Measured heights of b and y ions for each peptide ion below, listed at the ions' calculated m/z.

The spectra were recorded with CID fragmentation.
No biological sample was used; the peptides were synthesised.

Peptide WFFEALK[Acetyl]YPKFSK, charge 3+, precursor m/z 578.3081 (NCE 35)
mz=234.145; relInt=2; ion=y2
mz=303.684; relInt=2; ion=y5^2+
mz=334.155; relInt=8; ion=b2
mz=385.216; relInt=22; ion=y6^2+
mz=470.269; relInt=17; ion=y7^2+
mz=481.223; relInt=1; ion=b3
mz=526.811; relInt=17; ion=y8^2+
mz=562.329; relInt=13; ion=y9^2+
mz=606.361; relInt=1; ion=y5
mz=626.850; relInt=11; ion=y10^2+
mz=700.385; relInt=100; ion=y11^2+
mz=773.919; relInt=16; ion=y12^2+
mz=794.387; relInt=2; ion=b6

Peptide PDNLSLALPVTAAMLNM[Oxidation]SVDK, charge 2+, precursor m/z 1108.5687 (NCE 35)
mz=327.130; relInt=1; ion=b3
mz=440.214; relInt=3; ion=b4
mz=527.246; relInt=2; ion=b5
mz=595.276; relInt=2; ion=y5
mz=640.330; relInt=3; ion=b6
mz=709.319; relInt=3; ion=y6
mz=711.367; relInt=8; ion=b7
mz=822.403; relInt=4; ion=y7
mz=824.451; relInt=20; ion=b8
mz=921.504; relInt=2; ion=b9
mz=953.443; relInt=4; ion=y8
mz=1002.529; relInt=3; ion=y19^2+
mz=1020.572; relInt=4; ion=b10
mz=1024.480; relInt=6; ion=y9
mz=1095.517; relInt=4; ion=y10
mz=1192.657; relInt=2; ion=b12
mz=1196.565; relInt=7; ion=y11
mz=1263.694; relInt=2; ion=b13
mz=1295.633; relInt=1; ion=y12
mz=1392.686; relInt=100; ion=y13
mz=1394.735; relInt=7; ion=b14
mz=1505.770; relInt=19; ion=y14
mz=1507.819; relInt=4; ion=b15
mz=1576.807; relInt=13; ion=y15
mz=1689.891; relInt=4; ion=y16
mz=1776.923; relInt=3; ion=y17

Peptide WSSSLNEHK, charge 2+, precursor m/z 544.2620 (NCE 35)
mz=274.119; relInt=21; ion=b2
mz=284.172; relInt=4; ion=y2
mz=407.706; relInt=21; ion=y7^2+
mz=413.214; relInt=7; ion=y3
mz=451.222; relInt=14; ion=y8^2+
mz=527.257; relInt=39; ion=y4
mz=640.341; relInt=7; ion=y5
mz=727.373; relInt=18; ion=y6
mz=804.352; relInt=4; ion=b7
mz=814.405; relInt=100; ion=y7
mz=901.437; relInt=29; ion=y8
mz=941.411; relInt=11; ion=b8

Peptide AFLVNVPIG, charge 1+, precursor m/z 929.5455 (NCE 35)
mz=286.176; relInt=1; ion=y3
mz=332.197; relInt=1; ion=b3
mz=385.245; relInt=1; ion=y4
mz=431.265; relInt=2; ion=b4
mz=499.287; relInt=2; ion=y5
mz=545.308; relInt=8; ion=b5
mz=598.356; relInt=3; ion=y6
mz=644.377; relInt=100; ion=b6
mz=711.440; relInt=3; ion=y7
mz=741.429; relInt=6; ion=b7
mz=854.513; relInt=12; ion=b8
mz=858.508; relInt=3; ion=y8

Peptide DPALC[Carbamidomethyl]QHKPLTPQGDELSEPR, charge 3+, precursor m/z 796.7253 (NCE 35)
mz=272.172; relInt=60; ion=y2
mz=284.124; relInt=16; ion=b3
mz=397.208; relInt=16; ion=b4
mz=488.246; relInt=8; ion=y4
mz=515.744; relInt=4; ion=y9^2+
mz=557.239; relInt=12; ion=b5
mz=564.270; relInt=92; ion=y10^2+
mz=580.798; relInt=8; ion=b10^2+
mz=601.330; relInt=16; ion=y5
mz=614.794; relInt=12; ion=y11^2+
mz=631.322; relInt=40; ion=b11^2+
mz=685.297; relInt=12; ion=b6
mz=719.862; relInt=48; ion=y13^2+
mz=730.373; relInt=28; ion=y6
mz=743.877; relInt=20; ion=b13^2+
mz=772.388; relInt=12; ion=b14^2+
mz=783.910; relInt=32; ion=y14^2+
mz=822.356; relInt=20; ion=b7
mz=829.901; relInt=16; ion=b15^2+
mz=845.400; relInt=12; ion=y7
mz=852.439; relInt=12; ion=y15^2+
mz=894.423; relInt=8; ion=b16^2+
mz=902.421; relInt=40; ion=y8
mz=916.469; relInt=8; ion=y16^2+
mz=950.451; relInt=28; ion=b8
mz=996.484; relInt=44; ion=y17^2+
mz=1030.480; relInt=12; ion=y9
mz=1053.026; relInt=24; ion=y18^2+
mz=1059.002; relInt=100; ion=b19^2+
mz=1088.544; relInt=12; ion=y19^2+
mz=1127.533; relInt=100; ion=y10
mz=1160.588; relInt=4; ion=b10
mz=1228.580; relInt=20; ion=y11
mz=1261.636; relInt=24; ion=b11
mz=1438.717; relInt=16; ion=y13

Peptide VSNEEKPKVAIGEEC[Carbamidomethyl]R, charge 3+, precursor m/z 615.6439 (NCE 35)
mz=297.121; relInt=1; ion=y4^2+
mz=325.632; relInt=2; ion=y5^2+
mz=335.150; relInt=17; ion=y2
mz=382.174; relInt=4; ion=y6^2+
mz=417.692; relInt=7; ion=y7^2+
mz=430.193; relInt=2; ion=b4
mz=456.743; relInt=3; ion=b8^2+
mz=464.192; relInt=10; ion=y3
mz=506.277; relInt=15; ion=b9^2+
mz=531.274; relInt=2; ion=y9^2+
mz=541.796; relInt=22; ion=b10^2+
mz=559.236; relInt=5; ion=b5
mz=579.800; relInt=10; ion=y10^2+
mz=593.235; relInt=16; ion=y4
mz=598.338; relInt=28; ion=b11^2+
mz=626.848; relInt=2; ion=b12^2+
mz=650.256; relInt=100; ion=y5
mz=687.331; relInt=15; ion=b6
mz=691.370; relInt=5; ion=b13^2+
mz=708.369; relInt=2; ion=y12^2+
mz=755.891; relInt=15; ion=b14^2+
mz=763.340; relInt=43; ion=y6
mz=784.384; relInt=4; ion=b7
mz=834.377; relInt=56; ion=y7
mz=835.906; relInt=13; ion=b15^2+
mz=933.446; relInt=7; ion=y8
mz=1011.547; relInt=2; ion=b9
mz=1082.584; relInt=2; ion=b10
mz=1158.594; relInt=2; ion=y10

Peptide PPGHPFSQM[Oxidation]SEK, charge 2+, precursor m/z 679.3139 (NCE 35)
mz=389.193; relInt=50; ion=b4
mz=498.224; relInt=7; ion=b9^2+
mz=553.750; relInt=7; ion=y9^2+
mz=582.261; relInt=14; ion=y10^2+
mz=606.261; relInt=21; ion=b11^2+
mz=630.788; relInt=86; ion=y11^2+
mz=633.314; relInt=14; ion=b6
mz=638.281; relInt=21; ion=y5
mz=725.313; relInt=7; ion=y6
mz=848.405; relInt=14; ion=b8
mz=969.435; relInt=100; ion=y8
mz=995.440; relInt=7; ion=b9
mz=1163.515; relInt=7; ion=y10
mz=1211.515; relInt=14; ion=b11

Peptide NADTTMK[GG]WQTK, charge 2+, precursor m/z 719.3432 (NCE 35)
mz=248.160; relInt=13; ion=y2
mz=301.114; relInt=6; ion=b3
mz=376.219; relInt=18; ion=y3
mz=402.162; relInt=14; ion=b4
mz=402.722; relInt=3; ion=y5^2+
mz=468.242; relInt=11; ion=y6^2+
mz=503.210; relInt=10; ion=b5
mz=518.766; relInt=12; ion=y7^2+
mz=562.298; relInt=100; ion=y4
mz=569.290; relInt=16; ion=y8^2+
mz=595.767; relInt=3; ion=b9^2+
mz=626.803; relInt=75; ion=y9^2+
mz=634.250; relInt=19; ion=b6
mz=646.290; relInt=4; ion=b10^2+
mz=662.322; relInt=67; ion=y10^2+
mz=804.436; relInt=83; ion=y5
mz=876.388; relInt=38; ion=b7
mz=935.477; relInt=56; ion=y6
mz=1036.524; relInt=55; ion=y7
mz=1062.467; relInt=27; ion=b8
mz=1137.572; relInt=47; ion=y8
mz=1190.526; relInt=25; ion=b9
mz=1252.599; relInt=25; ion=y9
mz=1291.574; relInt=19; ion=b10

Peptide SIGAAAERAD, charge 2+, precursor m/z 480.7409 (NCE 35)
mz=201.123; relInt=21; ion=b2
mz=205.082; relInt=4; ion=y2
mz=258.145; relInt=8; ion=b3
mz=316.654; relInt=3; ion=y6^2+
mz=329.182; relInt=17; ion=b4
mz=361.183; relInt=10; ion=y3
mz=378.704; relInt=6; ion=b8^2+
mz=380.683; relInt=14; ion=y8^2+
mz=400.219; relInt=23; ion=b5
mz=414.222; relInt=22; ion=b9^2+
mz=437.225; relInt=2; ion=y9^2+
mz=471.256; relInt=24; ion=b6
mz=490.226; relInt=21; ion=y4
mz=561.263; relInt=45; ion=y5
mz=600.299; relInt=3; ion=b7
mz=632.300; relInt=46; ion=y6
mz=703.337; relInt=6; ion=y7
mz=756.400; relInt=9; ion=b8
mz=760.358; relInt=100; ion=y8
mz=827.437; relInt=6; ion=b9

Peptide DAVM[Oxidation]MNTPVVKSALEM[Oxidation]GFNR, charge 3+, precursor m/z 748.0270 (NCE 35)
mz=247.130; relInt=1; ion=y4^2+
mz=286.140; relInt=8; ion=b3
mz=289.162; relInt=3; ion=y2
mz=385.169; relInt=3; ion=y6^2+
mz=433.175; relInt=10; ion=b4
mz=436.230; relInt=4; ion=y3
mz=441.711; relInt=6; ion=y7^2+
mz=477.229; relInt=2; ion=y8^2+
mz=493.252; relInt=13; ion=y4
mz=520.745; relInt=4; ion=y9^2+
mz=564.216; relInt=10; ion=b5
mz=584.793; relInt=17; ion=y10^2+
mz=601.799; relInt=5; ion=b11^2+
mz=634.327; relInt=9; ion=y11^2+
mz=640.287; relInt=16; ion=y5
mz=645.315; relInt=6; ion=b12^2+
mz=678.259; relInt=10; ion=b6
mz=680.834; relInt=33; ion=b13^2+
mz=683.861; relInt=9; ion=y12^2+
mz=732.387; relInt=54; ion=y13^2+
mz=737.376; relInt=15; ion=b14^2+
mz=769.330; relInt=19; ion=y6
mz=779.306; relInt=15; ion=b7
mz=782.911; relInt=28; ion=y14^2+
mz=801.897; relInt=3; ion=b15^2+
mz=839.933; relInt=44; ion=y15^2+
mz=875.415; relInt=10; ion=b16^2+
mz=876.359; relInt=7; ion=b8
mz=882.414; relInt=32; ion=y7
mz=903.925; relInt=4; ion=b17^2+
mz=905.453; relInt=78; ion=y16^2+
mz=953.451; relInt=6; ion=y8
mz=975.427; relInt=3; ion=b9
mz=977.460; relInt=9; ion=b18^2+
mz=978.971; relInt=100; ion=y17^2+
mz=1028.505; relInt=9; ion=y18^2+
mz=1034.481; relInt=10; ion=b19^2+
mz=1040.483; relInt=8; ion=y9
mz=1064.023; relInt=1; ion=y19^2+
mz=1074.496; relInt=8; ion=b10
mz=1168.578; relInt=2; ion=y10
mz=1360.660; relInt=2; ion=b13